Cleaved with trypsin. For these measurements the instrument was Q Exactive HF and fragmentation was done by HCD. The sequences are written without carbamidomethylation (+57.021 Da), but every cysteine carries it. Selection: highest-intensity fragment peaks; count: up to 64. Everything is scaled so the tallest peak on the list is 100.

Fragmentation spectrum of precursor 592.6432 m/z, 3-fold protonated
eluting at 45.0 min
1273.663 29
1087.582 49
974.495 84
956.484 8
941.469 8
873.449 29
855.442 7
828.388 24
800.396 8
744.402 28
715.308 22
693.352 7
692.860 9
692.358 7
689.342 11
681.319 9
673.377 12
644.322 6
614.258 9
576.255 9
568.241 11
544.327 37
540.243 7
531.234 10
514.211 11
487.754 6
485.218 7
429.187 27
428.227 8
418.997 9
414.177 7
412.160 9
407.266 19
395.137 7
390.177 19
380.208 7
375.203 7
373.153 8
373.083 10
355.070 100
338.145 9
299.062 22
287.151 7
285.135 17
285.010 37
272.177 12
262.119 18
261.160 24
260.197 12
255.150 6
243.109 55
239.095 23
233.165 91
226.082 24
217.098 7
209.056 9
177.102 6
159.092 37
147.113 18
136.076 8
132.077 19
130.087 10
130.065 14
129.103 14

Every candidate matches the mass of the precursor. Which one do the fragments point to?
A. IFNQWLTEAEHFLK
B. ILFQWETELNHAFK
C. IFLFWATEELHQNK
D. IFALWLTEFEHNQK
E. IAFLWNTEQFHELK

Answer: A

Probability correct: 0.99
Ion assignments:
129.103 → y1-H2O
130.087 → y1-NH3
147.113 → y1
159.092 → immonium W
233.165 → a2
243.109 → internal NQ
260.197 → y2
261.160 → b2
262.119 → internal FN
285.135 → internal HF
338.145 → internal AEH
375.203 → b3
390.177 → internal FNQ
407.266 → y3
414.177 → internal EHF
428.227 → y7-H2O++
429.187 → internal NQW
485.218 → internal AEHF
487.754 → y8++
544.327 → y4
576.255 → internal FNQW
689.342 → b5
692.358 → y11-H2O++
692.860 → y11-H2O++ isotope
744.402 → y6
855.442 → y7-H2O
873.449 → y7
956.484 → y8-H2O
974.495 → y8
1087.582 → y9
1273.663 → y10